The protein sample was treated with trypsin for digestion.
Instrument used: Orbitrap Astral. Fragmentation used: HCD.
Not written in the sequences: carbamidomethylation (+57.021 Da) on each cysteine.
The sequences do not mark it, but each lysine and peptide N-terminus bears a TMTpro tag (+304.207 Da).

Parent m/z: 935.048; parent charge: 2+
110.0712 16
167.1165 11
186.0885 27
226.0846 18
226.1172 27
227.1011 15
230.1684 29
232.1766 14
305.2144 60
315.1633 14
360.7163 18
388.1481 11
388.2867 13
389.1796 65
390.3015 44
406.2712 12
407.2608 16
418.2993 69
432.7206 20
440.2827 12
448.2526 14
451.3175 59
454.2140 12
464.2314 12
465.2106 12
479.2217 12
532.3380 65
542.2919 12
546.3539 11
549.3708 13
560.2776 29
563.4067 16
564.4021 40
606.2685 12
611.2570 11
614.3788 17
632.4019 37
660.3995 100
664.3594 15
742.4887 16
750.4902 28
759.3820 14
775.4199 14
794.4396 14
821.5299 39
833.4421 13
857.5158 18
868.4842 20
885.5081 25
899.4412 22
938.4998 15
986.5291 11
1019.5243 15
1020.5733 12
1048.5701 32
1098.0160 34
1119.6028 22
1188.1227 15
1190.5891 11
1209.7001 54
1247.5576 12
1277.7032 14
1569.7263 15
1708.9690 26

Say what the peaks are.
451.3175 y1, 564.4021 y2, 750.4902 y3, 821.5299 y4, 1209.7001 y7, 418.2993 b1, 532.3380 b2, 660.3995 b3, 885.5081 b5, 1048.5701 b6, 1119.6028 b7, 868.4842 b5-NH3, 390.3015 a1, 632.4019 a3, 857.5158 a5, 1020.5733 a6, 226.1172 internal QP, 389.1796 internal PQY, 759.3820 internal PQYAWL, 305.2144 intact tag

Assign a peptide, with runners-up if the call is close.
- INQPQYAWLK | 0.99

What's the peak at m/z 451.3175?
At m/z 451.3175: y1, corresponding to the last residue (K), charge 1+.

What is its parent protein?
Alpha-aminoadipic semialdehyde dehydrogenase (ALDH7A1, P49419), residues 34 to 43.

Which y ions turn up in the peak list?
y1, y2, y3, y4 and y7.